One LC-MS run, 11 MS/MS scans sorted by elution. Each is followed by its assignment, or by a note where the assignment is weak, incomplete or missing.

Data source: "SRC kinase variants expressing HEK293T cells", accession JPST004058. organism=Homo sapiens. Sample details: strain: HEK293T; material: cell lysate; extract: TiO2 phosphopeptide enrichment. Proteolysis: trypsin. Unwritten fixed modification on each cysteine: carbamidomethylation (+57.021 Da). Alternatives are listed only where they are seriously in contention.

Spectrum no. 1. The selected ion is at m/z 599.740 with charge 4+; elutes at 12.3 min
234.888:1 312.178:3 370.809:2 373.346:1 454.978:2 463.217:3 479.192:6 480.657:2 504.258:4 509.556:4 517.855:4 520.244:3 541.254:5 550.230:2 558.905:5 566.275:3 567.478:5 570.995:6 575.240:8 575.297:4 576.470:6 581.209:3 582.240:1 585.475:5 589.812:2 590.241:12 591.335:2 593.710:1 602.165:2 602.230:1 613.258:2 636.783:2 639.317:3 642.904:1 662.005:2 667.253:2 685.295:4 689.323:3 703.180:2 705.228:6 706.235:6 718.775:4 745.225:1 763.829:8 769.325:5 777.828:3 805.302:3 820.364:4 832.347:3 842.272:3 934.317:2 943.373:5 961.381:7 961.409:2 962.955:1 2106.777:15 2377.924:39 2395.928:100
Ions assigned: y(5) 705.228, y(6) +H 842.272, y(11)^3 479.192, y(19)^4 567.478, b(9) 961.381, b(12)^2 +HRD 685.295, b(14)^2 +GQ 777.828, b(18) 2106.777, b(9)-18 943.373, b(14)-17^2 769.325, parent-98^4 575.240, parent 2395.928
Plausible peptides:
1. EGSRPMMGDHRDGQHY(+79.97)GDDR (0.90)
Modifications: phosphorylation on Y16; Share of listed intensity explained: 48%; Protein's organism: Homo sapiens

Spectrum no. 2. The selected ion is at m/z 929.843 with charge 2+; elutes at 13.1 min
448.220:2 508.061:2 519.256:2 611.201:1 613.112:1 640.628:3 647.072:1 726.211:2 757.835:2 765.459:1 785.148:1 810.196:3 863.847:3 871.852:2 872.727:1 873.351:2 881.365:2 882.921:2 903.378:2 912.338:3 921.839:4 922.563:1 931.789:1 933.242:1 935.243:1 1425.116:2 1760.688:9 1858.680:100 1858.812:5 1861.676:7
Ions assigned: y(4) 448.220, y(5) +A 519.256, y(8) +CSH 903.378, b(5) 611.201, b(6) +D 726.211, parent 1858.680
Plausible peptides:
1. CSS(+79.97)PVDTECSHAEGSR (0.65)
2. CS(+79.97)SPVDTECSHAEGSR (0.25)
Positional isomers that this scan does not fully resolve.
Protein's organism: Homo sapiens

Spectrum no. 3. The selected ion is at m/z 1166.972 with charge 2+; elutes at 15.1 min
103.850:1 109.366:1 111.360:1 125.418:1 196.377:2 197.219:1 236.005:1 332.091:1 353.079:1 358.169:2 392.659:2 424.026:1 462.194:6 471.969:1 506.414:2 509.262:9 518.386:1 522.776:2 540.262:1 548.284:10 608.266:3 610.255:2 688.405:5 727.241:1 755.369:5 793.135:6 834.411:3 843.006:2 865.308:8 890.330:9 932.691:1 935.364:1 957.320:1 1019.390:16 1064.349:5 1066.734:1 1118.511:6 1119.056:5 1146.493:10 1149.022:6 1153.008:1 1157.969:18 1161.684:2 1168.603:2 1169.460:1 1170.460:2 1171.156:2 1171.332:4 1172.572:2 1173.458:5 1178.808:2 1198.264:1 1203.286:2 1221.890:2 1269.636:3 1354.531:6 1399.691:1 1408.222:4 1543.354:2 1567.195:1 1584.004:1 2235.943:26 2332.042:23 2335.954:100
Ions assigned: y(4) 462.194, y(9) 1064.349, b(5) 509.262, b(10) 834.411, b(6)-18 548.284, parent-18^2 1157.969
Plausible peptides:
1. APKPDGPGGGPGGSHMGGNY(+79.97)GDDR (0.55)
2. something else (0.45)

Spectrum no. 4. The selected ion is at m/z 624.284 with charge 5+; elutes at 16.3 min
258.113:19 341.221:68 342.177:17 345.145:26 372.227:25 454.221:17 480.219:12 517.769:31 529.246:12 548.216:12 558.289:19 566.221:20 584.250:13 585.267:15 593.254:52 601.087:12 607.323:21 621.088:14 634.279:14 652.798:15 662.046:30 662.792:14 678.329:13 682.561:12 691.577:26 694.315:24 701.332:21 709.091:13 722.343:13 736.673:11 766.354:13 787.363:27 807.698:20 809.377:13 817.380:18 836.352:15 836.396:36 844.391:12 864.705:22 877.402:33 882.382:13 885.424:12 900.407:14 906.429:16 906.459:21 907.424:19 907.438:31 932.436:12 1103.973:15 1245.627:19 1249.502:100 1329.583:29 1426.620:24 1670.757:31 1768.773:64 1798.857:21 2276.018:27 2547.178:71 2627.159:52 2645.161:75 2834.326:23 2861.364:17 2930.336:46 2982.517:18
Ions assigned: y(3) +PPK 341.221, y(5) +HE 607.323, y(6) +D 722.343, y(7) +S 809.377, y(8) +P 906.429, y(9)^2 +K 517.769, y(16)^2 836.352, y(17) +P 1768.773, y(26) 2645.161, y(26)^3 882.382, b(3) +DAA 258.113, b(4) +S 345.145, b(10) 900.407, y(14)-98^2 701.332, y(16)-98^2 787.363, y(17)-98 1670.757, y(18)-98 1798.857, y(26)-98 2547.178, y(26)-18 2627.159, PSDHE internal 566.221
Plausible peptides:
1. DAASKPSGEGSFSKPGDGGS(+79.97)PSKPSDHEPPK (0.60)
2. DAASKPSGEGSFSKPGDGGSPS(+79.97)KPSDHEPPK (0.30)
Positional isomers that this scan does not fully resolve.
Protein's organism: Homo sapiens

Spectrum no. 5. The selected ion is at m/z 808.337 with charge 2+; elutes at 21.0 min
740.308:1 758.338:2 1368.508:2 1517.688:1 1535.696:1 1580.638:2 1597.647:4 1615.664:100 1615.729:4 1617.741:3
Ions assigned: b(12) 1368.508, parent 1615.664
Plausible peptides:
1. HQGDLSSGY(+79.97)LDDTK (0.30)
2. HQGDLS(+79.97)SGYLDDTK (0.15)
3. HQGDLSS(+79.97)GYLDDTK (0.15)
4. something else (0.40)
Positional isomers that this scan does not fully resolve.

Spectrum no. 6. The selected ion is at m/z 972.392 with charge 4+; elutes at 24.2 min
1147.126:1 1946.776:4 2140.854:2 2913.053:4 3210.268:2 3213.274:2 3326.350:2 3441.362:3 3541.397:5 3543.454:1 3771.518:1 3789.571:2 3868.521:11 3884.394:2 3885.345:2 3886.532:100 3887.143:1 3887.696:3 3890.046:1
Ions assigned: y(30)^3 1147.126, b(33)-98 3541.397, parent 3886.532
Plausible peptides:
1. GGTMTDLDEQEDESMETTGKDEDENS(+79.97)TGNKGEQTK (0.10)
2. GGTMTDLDEQEDES(+79.97)METTGKDEDENSTGNKGEQTK (0.10)
3. GGTMTDLDEQEDESMETTGKDEDENSTGNKGEQT(+79.97)K (0.10)
4. GGTMTDLDEQEDESMETTGKDEDENST(+79.97)GNKGEQTK (0.05)
5. something else (0.65)
Positional isomers that this scan does not fully resolve.

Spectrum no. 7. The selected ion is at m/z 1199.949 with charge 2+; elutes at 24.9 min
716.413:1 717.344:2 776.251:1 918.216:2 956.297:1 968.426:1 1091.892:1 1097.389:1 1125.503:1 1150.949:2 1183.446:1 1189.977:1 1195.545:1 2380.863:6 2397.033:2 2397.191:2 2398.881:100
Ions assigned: y(11) 1195.545, b(8) 918.216, parent-98^2 1150.949, parent 2398.881
Plausible peptides:
1. EDSCS(+79.97)GSDAGSAAGSTYEPSPMR (0.15)
2. EDSCSGS(+79.97)DAGSAAGSTYEPSPMR (0.15)
3. EDS(+79.97)CSGSDAGSAAGSTYEPSPMR (0.15)
4. something else (0.55)
Positional isomers that this scan does not fully resolve.

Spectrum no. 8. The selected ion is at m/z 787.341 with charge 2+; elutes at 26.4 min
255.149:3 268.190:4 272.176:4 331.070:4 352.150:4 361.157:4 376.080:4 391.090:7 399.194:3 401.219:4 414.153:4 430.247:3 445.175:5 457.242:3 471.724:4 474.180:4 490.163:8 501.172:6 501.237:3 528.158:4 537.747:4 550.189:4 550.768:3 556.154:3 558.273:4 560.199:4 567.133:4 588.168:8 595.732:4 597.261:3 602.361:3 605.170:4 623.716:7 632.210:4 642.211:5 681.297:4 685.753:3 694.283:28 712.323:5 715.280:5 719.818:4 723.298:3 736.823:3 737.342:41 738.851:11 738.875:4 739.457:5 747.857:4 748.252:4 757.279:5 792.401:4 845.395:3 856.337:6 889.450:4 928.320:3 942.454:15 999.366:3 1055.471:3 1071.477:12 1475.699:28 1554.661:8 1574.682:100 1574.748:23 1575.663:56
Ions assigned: y(2) +PR 272.176, y(3) +E 401.219, y(11)^2 723.298, y(2)-17 255.149, y(9)-98 1071.477
Plausible peptides:
1. KYIEIDS(+79.97)DEEPR (0.60)
2. KY(+79.97)IEIDSDEEPR (0.25)
Positional isomers that this scan does not fully resolve.
Protein's organism: Homo sapiens

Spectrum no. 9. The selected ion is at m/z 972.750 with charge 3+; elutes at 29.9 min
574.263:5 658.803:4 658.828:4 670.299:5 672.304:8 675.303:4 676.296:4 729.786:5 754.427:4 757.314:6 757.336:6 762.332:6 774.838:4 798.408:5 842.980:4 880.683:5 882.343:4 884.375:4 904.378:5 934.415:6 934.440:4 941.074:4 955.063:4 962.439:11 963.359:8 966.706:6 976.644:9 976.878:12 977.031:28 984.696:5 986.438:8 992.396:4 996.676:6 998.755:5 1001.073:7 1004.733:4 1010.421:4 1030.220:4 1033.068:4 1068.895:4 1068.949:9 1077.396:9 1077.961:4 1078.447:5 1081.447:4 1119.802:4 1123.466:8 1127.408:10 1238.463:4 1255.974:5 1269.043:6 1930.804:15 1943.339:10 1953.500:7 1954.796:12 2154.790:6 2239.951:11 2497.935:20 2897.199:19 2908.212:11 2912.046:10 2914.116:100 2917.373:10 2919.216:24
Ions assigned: y(5) 670.299, y(6) +S 757.336, y(8) +TQ 986.438, y(17) 1954.796, y(19)^2 +SL 1077.961, b(7) 675.303, b(8) +S 762.332, b(19) 1930.804, y(19)-18^2 1068.949
Plausible peptides:
1. SQSSEGVSSLSSS(+79.97)PSNSLETQSQS(+79.97)LSR (0.10)
2. SQSSEGVSSLSSS(+79.97)PSNSLETQSQSLS(+79.97)R (0.10)
3. SQSSEGVSSLSSSPSNS(+79.97)LETQSQS(+79.97)LSR (0.10)
4. SQSSEGVSSLSSSPSNS(+79.97)LETQSQSLS(+79.97)R (0.05)
5. something else (0.65)
Positional isomers that this scan does not fully resolve.

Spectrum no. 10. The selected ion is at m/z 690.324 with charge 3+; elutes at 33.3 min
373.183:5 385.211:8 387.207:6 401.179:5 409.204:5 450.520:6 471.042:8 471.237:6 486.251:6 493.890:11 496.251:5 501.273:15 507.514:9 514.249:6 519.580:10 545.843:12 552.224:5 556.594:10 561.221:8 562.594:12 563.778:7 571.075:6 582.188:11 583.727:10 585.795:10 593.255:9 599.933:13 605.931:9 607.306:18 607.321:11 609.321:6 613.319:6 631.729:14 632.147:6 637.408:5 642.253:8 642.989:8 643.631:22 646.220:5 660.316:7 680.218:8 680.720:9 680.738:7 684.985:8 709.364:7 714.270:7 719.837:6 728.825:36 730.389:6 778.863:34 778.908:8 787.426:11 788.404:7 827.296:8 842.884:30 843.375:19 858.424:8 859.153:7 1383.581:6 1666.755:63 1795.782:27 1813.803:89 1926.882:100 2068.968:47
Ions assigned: y(8)^2 501.273, y(10)^2 +PD 607.306, y(11)^2 +Y(+79.97) 728.825, y(13)^2 +EV 842.884, y(14) +E 1813.803, y(15) +L 1926.882, b(4) 385.211, b(5) +E 514.249, b(6) +V 613.319, y(13)-18 1666.755, y(14)-18 1795.782, parent 2068.968
Plausible peptides:
1. AALEEVY(+79.97)PDLTPEETRR (0.90)
Modifications: phosphorylation on Y7; Share of listed intensity explained: 49%; Protein's organism: Homo sapiens

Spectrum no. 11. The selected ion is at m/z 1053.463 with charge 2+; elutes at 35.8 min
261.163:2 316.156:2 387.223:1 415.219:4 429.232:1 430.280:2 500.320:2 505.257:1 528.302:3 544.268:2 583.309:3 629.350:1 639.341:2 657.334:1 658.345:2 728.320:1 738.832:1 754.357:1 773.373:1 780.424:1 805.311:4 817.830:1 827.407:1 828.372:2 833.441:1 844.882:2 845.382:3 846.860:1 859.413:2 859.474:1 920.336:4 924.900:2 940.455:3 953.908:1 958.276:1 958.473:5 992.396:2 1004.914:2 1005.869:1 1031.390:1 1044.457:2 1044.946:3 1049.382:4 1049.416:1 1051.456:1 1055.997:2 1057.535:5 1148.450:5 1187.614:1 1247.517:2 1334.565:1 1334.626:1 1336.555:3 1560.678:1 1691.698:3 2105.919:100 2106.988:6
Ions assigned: y(6) 805.311, y(7) +D 920.336, y(8) +E 1049.382, y(9) +V 1148.450, y(10) +V 1247.517, y(11) +S 1334.565, y(14) +IED 1691.698, b(4) 415.219, b(5) +I 528.302, b(8) +EDS 859.413, b(9) +V 958.473, b(10) +V 1057.535, y(5)-18 544.268, b(6)-18 639.341, b(7)-18 754.357, b(9)-18 940.455, a(4) 387.223, parent-18^2 1044.457, parent-17^2 1044.946, parent 2105.919
Plausible peptides:
1. ISDVIEDSVVEDY(+79.97)NSVDK (0.95)
2. ISDVIEDSVVEDYNS(+79.97)VDK (0.05)
Positional isomers that this scan does not fully resolve.
Modifications: phosphorylation on Y13; Share of listed intensity explained: 72%; Protein's organism: Homo sapiens